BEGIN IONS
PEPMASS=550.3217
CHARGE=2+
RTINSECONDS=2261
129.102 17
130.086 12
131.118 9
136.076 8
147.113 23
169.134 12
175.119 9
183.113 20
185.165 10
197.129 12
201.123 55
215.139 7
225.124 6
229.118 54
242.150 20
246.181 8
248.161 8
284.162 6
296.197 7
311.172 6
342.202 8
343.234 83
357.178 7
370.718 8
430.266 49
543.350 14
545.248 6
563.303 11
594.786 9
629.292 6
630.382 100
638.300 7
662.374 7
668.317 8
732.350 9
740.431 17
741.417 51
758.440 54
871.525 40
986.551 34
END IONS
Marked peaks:
147.113 → y1+
246.181 → y2+
343.234 → y3+
430.266 → y4+
543.350 → y5+
630.382 → y6+
758.440 → y7+
871.525 → y8+
986.551 → y9+
229.118 → b2+
342.202 → b3+
129.102 → y1-H2O+
130.086 → y1-NH3+
740.431 → y7-H2O+
741.417 → y7-NH3+
370.718 → y7-H2O++
201.123 → a2+
169.134 → PV-CO internal
197.129 → PV internal
242.150 → IQ internal
284.162 → SPV internal
357.178 → N[+0.9840]IQ internal
Proposed peptide: LN[+0.9840]IQSLSPVK, 99%
Formula: C49H86N12O16
Calculated mass: 1098.6285 Da
Error: +0.3 ppm
Matched intensity: 82%
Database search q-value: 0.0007
Protein's organism: Homo sapiens

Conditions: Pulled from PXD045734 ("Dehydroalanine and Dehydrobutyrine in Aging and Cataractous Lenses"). Origin (species): Homo sapiens. The study quantifies dehydroalanine and dehydrobutyrine modifications on human lens proteins as a function of donor age and age-related nuclear cataract. Lenses from donors of different age groups, with or without cataract, were dissected into regions and fractionated by solubility before label-free proteomics. Sample details: material: lens fiber cells; extract: urea-insoluble fraction. The proteins were cleaved with trypsin. Fragment spectra were generated by HCD and measured on Q Exactive.